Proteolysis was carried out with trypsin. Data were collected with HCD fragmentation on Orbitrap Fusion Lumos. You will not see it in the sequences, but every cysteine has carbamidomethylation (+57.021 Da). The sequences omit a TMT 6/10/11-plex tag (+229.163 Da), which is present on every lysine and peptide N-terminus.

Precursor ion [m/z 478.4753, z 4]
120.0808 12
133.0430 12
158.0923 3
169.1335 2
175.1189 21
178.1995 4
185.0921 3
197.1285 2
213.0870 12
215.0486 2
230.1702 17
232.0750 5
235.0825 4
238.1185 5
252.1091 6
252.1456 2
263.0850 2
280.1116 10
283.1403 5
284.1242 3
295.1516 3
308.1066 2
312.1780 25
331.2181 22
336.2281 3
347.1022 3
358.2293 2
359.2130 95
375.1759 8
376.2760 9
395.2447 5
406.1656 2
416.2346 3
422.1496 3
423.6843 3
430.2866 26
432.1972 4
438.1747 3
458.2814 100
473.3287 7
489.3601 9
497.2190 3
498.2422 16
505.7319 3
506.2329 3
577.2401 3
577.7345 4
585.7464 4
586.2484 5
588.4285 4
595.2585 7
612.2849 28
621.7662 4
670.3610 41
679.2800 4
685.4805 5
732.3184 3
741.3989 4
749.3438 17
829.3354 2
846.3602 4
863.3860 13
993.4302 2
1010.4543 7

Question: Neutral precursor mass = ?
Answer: Evaluating 4 × (m/z − 1.00728) gives 1909.872 Da.

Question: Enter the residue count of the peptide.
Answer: 14 residues.

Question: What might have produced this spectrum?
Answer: EVPDACFNHNGEHR, probability 99%

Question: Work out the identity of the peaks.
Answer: 175.1189: y1 | 312.1780: y2 | 498.2422: y4 | 612.2849: y5 | 749.3438: y6 | 375.1759: y6^2+ | 863.3860: y7 | 432.1972: y7^2+ | 1010.4543: y8 | 505.7319: y8^2+ | 585.7464: y9^2+ | 359.2130: b1 | 458.2814: b2 | 670.3610: b4 | 741.3989: b5 | 158.0923: y1-17 | 295.1516: y2-17 | 595.2585: y5-17 | 732.3184: y6-17 | 846.3602: y7-17 | 423.6843: y7-17^2+ | 993.4302: y8-17 | 497.2190: y8-17^2+ | 331.2181: a1 | 430.2866: a2 | 169.1335: int VP-28 | 185.0921: int PD-28 | 197.1285: int VP | 213.0870: int PD | 232.0750: int AC | 252.1091: int NH | 280.1116: int CF-28 | 284.1242: int PDA | 308.1066: int CF | 347.1022: int DAC | 422.1496: int CFN | 438.1747: int HNGE | 120.0808: F immonium | 133.0430: C(cam) immonium | 230.1702: whole tag | 506.2329: y8^2+ isotope

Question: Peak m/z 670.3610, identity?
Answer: Identity of m/z 670.3610: b4 - the first 4 residues (EVPD), charge 1+.

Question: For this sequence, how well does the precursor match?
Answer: Calculated m/z 478.4746 implies an error of +1.5 ppm.